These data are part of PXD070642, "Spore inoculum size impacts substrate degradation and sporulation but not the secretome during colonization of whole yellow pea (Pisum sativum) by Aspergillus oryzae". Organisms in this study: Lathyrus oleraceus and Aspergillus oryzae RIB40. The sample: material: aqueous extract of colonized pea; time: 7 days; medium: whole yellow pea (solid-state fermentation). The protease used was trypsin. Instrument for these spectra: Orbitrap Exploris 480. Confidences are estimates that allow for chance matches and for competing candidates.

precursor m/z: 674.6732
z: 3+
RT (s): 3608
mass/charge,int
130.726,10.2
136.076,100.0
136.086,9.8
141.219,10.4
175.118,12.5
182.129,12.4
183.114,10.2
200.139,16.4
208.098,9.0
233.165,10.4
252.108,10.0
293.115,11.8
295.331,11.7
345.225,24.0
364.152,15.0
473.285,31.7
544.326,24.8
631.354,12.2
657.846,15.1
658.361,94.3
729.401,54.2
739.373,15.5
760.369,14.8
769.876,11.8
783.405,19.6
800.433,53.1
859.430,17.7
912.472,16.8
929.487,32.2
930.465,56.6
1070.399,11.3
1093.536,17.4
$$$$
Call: LGAGVQGFEAYEAANAQGLR (prob. 99%)
Chemical formula: C88H136N26O29
Monoisotopic mass: 2020.9967 Da
Precursor error: +0.6 ppm
Bonds covered: 10 of 19
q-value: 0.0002
Species: Aspergillus oryzae
Neutral mass: 2020.998 Da
Residues the ladder does not order: L1-E9, G18-L19
Assigned peaks:
ion	m/z
Imm-Y	136.076
y1	175.118
internal YE	293.115
y3	345.225
internal EAY	364.152
y4	473.285
y5	544.326
y6	658.361
y7	729.401
y8-NH3	783.405
y8	800.433
b9	859.430
b10-H2O	912.472
y9	929.487
b10	930.465
b11	1093.536